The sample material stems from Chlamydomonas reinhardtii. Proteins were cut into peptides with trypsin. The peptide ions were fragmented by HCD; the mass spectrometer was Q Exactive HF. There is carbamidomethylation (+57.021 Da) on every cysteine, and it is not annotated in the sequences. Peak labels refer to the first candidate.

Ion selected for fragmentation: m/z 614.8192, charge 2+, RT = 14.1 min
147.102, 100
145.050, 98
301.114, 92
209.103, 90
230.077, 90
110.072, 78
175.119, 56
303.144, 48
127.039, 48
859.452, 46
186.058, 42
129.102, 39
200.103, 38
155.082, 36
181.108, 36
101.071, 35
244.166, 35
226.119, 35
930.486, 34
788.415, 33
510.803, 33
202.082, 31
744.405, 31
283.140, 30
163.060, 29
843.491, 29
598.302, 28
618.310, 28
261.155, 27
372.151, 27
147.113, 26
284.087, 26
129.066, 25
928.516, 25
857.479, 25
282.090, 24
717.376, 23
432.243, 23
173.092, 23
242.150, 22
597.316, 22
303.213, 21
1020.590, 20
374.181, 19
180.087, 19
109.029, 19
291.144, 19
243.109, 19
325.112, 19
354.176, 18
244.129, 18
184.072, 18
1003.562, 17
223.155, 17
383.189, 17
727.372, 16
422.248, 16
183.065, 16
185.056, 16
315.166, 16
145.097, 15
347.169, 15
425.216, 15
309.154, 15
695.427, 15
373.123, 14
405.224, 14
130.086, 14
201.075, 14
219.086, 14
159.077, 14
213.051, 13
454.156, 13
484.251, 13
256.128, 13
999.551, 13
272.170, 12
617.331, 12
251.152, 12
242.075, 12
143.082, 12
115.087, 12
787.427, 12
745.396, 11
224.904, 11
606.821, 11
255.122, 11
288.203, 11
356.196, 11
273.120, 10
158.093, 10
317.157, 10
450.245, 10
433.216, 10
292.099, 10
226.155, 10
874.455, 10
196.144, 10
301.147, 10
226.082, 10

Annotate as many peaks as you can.
101.071: Imm-Q
129.102: y1-H2O
130.086: y1-NH3
147.113: y1
202.082: a2
213.051: b2-NH3
230.077: b2
244.129: y2-NH3
261.155: y2
273.120: a3
284.087: b3-NH3
301.114: b3
372.151: b4
727.372: y6-NH3
744.405: y6
857.479: y7
928.516: y8
999.551: y9

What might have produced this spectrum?
NDAALQNQINK (confidence 99%)

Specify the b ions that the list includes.
b2, b3 and b4.

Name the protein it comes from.
Uncharacterized protein (CHLRE_06g258900v5, A0A2K3DML0), residues 28 to 38.

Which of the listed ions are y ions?
y1, y2, y6, y7, y8 and y9.

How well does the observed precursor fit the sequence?
Against the calculated m/z of 614.8177, the error is +2.5 ppm.